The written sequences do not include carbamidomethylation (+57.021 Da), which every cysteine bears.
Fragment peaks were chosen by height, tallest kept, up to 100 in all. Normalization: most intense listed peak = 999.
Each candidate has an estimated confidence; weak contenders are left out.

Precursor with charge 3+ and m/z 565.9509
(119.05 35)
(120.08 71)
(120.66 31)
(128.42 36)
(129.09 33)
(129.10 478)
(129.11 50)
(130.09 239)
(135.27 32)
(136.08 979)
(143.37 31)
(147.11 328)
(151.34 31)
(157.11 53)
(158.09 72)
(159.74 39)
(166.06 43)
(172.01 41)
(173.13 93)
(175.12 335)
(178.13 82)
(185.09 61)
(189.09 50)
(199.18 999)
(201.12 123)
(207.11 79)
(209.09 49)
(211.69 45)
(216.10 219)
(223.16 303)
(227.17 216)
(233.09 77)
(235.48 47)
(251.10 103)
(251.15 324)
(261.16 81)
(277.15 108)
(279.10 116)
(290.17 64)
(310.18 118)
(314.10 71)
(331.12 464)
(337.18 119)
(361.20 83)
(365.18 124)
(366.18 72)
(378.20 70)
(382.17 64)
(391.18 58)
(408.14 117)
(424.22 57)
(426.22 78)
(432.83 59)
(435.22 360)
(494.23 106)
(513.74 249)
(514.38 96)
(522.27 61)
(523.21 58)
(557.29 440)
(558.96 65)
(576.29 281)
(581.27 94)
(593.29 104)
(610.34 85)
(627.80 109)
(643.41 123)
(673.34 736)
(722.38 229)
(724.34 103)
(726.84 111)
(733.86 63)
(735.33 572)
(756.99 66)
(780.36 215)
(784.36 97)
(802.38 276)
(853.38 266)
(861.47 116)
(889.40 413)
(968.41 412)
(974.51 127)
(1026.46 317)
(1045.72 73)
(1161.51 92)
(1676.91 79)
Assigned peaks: 147.11 (y1 +K) | 310.18 (y2 +Y) | 424.22 (y3 +N) | 802.38 (y6 +NTY) | 889.40 (y7 +S) | 1026.46 (y8 +H) | 513.74 (y8^2) | 627.80 (y10^2 +DI) | 735.33 (y12^2 +SQ) | 227.17 (b2 +LI) | 557.29 (b5 +SQD) | 129.10 (y1-H2O) | 130.09 (y1-NH3) | 784.36 (y6-H2O) | 726.84 (y12-NH3^2) | 199.18 (a2) | 331.12 (int SQD) | 366.18 (int DIH) | 494.23 (int QDIH) | 136.08 (imm(Y))
Likeliest peptide: LISQDIHSNTYNYK
Assignment confidence: 99%
Precursor mass error: +2.6 ppm | Explained intensity: 46% | Bonds covered: 9 of 13 | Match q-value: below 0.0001 | From protein: 60S ribosomal export protein NMD3 (Nmd3, Q99L48) | Residues: 226-239 | Organism: Mus musculus
Likely interfering peptide: YDEMVESMK, charge 2, m/z 566.24; its peaks: 279.10 (b2) | 365.18 (y3) | 408.14 (b3) | 593.29 (y5) | 724.34 (y6) | 853.38 (y7) | 968.41 (y8)

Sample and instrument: In terms of species, the sample is from Mus musculus. Experimental condition: strain: LLCsr; tumor type: lung cancer; extract: membrane-enriched fraction. The digesting enzyme was trypsin. The instrument in this experiment was Q Exactive; ions were fragmented by HCD.